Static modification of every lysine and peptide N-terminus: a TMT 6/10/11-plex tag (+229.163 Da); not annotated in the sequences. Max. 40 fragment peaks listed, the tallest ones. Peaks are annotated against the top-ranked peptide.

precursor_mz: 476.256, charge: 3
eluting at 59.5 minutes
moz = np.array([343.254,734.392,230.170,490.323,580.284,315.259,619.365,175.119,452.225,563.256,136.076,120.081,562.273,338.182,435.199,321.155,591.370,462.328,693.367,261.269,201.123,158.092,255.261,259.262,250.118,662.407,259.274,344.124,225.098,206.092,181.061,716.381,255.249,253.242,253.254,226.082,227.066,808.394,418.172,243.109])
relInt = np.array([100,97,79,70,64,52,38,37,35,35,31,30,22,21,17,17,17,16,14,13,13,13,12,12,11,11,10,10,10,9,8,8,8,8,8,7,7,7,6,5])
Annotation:
- y1, 175.119
- y2, 338.182
- y3, 452.225
- y4, 580.284
- y5, 693.367
- y6, 808.394
- b1, 343.254
- b2, 490.323
- b3, 619.365
- b4, 734.392
- y1-NH3, 158.092
- y2-NH3, 321.155
- y3-NH3, 435.199
- y4-H2O, 562.273
- y4-NH3, 563.256
- b4-H2O, 716.381
- a1, 315.259
- a2, 462.328
- a3, 591.370
- int QN, 243.109
- imm F, 120.081
- imm Y, 136.076
- intact tag, 230.170
Matches:
* IFEN[Deamidated]LQNYR (50%)
* LFEN[Deamidated]LQNYR (50%)
The I/L forms fit the peaks equally well.

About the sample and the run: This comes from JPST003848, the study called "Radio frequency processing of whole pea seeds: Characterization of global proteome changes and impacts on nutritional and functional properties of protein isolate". organism=Lathyrus oleraceus subsp. oleraceus. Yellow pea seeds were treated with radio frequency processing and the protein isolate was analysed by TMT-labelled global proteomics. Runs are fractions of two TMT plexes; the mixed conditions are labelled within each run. The sample: material: seed protein isolate. Proteolysis was carried out with trypsin. Instrument | Q Exactive.